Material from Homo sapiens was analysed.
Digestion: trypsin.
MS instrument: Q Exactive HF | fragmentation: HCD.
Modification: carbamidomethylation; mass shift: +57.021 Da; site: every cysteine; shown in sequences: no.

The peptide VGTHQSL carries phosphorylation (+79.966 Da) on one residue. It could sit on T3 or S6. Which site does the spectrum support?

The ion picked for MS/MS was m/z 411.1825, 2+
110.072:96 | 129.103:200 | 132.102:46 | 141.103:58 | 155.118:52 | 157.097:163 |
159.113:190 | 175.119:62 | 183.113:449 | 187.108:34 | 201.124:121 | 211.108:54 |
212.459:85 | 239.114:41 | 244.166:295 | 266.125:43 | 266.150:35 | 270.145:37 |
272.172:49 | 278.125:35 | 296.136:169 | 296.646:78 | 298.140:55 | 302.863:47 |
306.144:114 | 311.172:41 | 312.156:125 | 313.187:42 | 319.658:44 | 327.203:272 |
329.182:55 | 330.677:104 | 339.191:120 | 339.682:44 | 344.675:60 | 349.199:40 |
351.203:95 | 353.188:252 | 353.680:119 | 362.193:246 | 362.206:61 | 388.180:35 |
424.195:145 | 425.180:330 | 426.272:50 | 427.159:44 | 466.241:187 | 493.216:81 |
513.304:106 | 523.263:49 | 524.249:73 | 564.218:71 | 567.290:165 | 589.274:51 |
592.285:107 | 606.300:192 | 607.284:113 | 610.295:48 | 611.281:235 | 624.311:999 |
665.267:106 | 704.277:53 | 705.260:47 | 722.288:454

y3 at 427.159, b5 at 523.263 and y4 at 564.218 can be matched with the modification on S6, but not with it on T3. Answer: S6 (VGTHQS(+79.97)L).

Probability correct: 99%
Interpreted peaks:
- 110.072: H immonium
- 129.103: a2
- 132.102: y1
- 157.097: b2
- 201.124: y2-H3PO4
- 239.114: int. TH
- 266.125: int. HQ
- 278.125: int. GTH-H2O
- 296.136: int. GTH
- 296.646: b6-H3PO4++
- 329.182: y3-H3PO4
- 362.193: precursor-H3PO4++
- 424.195: int. GTHQ
- 427.159: y3
- 466.241: y4-H3PO4
- 523.263: b5
- 564.218: y4
- 567.290: y5-H3PO4
- 592.285: b6-H3PO4
- 624.311: y6-H3PO4
- 665.267: y5
- 704.277: y6-H2O
- 705.260: y6-NH3
- 722.288: y6